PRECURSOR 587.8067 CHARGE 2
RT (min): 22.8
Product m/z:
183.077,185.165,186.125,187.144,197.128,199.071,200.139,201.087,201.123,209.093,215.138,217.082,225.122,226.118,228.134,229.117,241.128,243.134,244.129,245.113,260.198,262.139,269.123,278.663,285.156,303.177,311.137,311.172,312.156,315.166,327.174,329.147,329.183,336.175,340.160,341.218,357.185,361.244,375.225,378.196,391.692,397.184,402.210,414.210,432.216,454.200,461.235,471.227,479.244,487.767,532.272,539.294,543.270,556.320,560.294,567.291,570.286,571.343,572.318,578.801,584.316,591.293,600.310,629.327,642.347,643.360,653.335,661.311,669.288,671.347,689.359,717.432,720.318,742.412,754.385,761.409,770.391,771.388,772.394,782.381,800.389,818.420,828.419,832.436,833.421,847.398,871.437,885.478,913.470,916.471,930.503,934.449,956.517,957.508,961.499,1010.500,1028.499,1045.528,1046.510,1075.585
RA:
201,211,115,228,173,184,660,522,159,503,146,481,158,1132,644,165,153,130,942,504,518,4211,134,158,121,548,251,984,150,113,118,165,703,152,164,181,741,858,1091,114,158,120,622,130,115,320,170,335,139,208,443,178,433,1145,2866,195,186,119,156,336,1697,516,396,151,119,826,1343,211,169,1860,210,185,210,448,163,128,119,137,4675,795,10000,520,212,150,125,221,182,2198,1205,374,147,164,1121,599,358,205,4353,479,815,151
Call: AERGGLSELDK
Chance of being right: 99%
Modifications: none; Error: -0.1 ppm; Matched intensity: 69%
Assignments: b2-H2O+ 183.077, SE-H2O internal 199.071, b2+ 201.087, LS internal 201.123, EL-CO internal 215.138, SE internal 217.082, EL-H2O internal 225.122, GGL internal 228.134, LD internal 229.117, EL internal 243.134, y2-H2O+ 244.129, y2-NH3+ 245.113, y2+ 262.139, GGLS internal 315.166, b7-H2O++ 327.174, b7++ 336.175, b3-NH3+ 340.160, b3+ 357.185, y3+ 375.225, b8-H2O++ 391.692, b4-NH3+ 397.184, b4+ 414.210, b5-NH3+ 454.200, b5+ 471.227, y9++ 487.767, a6+ 556.320, b6-NH3+ 567.291, parent-H2O++ 578.801, b6+ 584.316, y5+ 591.293, b7-H2O+ 653.335, b7+ 671.347, y7+ 761.409, a8+ 772.394, b8-H2O+ 782.381, b8+ 800.389, y8+ 818.420, a9+ 885.478, b9+ 913.470, y9-H2O+ 956.517, y9-NH3+ 957.508, b10-H2O+ 1010.500, b10+ 1028.499
Likely also present: EAQWEADQAK [z=2] - b3+ 329.147, y4+ 461.235, y5+ 532.272, y6+ 661.311, y7+ 847.398

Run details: Cleavage enzyme: trypsin. Which instrument and fragmentation? Q Exactive and HCD.